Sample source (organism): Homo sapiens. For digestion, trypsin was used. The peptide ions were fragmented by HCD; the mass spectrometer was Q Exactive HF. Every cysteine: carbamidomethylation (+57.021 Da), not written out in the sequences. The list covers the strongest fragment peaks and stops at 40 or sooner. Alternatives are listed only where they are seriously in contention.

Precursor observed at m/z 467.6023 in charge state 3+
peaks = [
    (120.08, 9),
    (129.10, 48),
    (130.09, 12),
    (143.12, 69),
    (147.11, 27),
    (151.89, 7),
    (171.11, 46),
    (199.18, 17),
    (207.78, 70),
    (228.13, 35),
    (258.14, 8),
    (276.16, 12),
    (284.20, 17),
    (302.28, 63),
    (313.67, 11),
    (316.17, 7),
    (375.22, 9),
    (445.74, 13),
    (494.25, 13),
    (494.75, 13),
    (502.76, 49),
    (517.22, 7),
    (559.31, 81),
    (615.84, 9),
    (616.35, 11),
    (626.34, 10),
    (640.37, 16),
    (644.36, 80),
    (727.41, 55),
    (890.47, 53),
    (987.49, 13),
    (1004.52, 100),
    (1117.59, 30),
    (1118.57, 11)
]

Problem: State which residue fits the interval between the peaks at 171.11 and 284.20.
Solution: The peaks are 113.09 apart, matching leucine or isoleucine (L/I) with residue mass 113.08.

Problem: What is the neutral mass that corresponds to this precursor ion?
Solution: 1399.785 Da, where the mass equals 3 times (m/z − 1.00728).

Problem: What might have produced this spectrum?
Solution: IGIINYSHKVEK
How sure: 0.99

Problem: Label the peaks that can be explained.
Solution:
- y1-H2O, 129.10
- y1-NH3, 130.09
- a2, 143.12
- y1, 147.11
- b2, 171.11
- internal-IN, 228.13
- y2-H2O, 258.14
- y2, 276.16
- b3, 284.20
- y3, 375.22
- y7++, 445.74
- y8-NH3++, 494.25
- y8-NH3++ isotope, 494.75
- y8++, 502.76
- y9++, 559.31
- y10++, 615.84
- y10++ isotope, 616.35
- y5, 640.37
- y11++, 644.36
- y6, 727.41
- y7, 890.47
- y8-NH3, 987.49
- y8, 1004.52
- y9, 1117.59

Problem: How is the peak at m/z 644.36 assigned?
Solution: It is y11++ at m/z 644.36: the last 11 residues (GIINYSHKVEK), charge 2+.

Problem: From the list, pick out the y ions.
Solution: y1, y2, y3, y5, y6, y7, y8, y9, y10 and y11.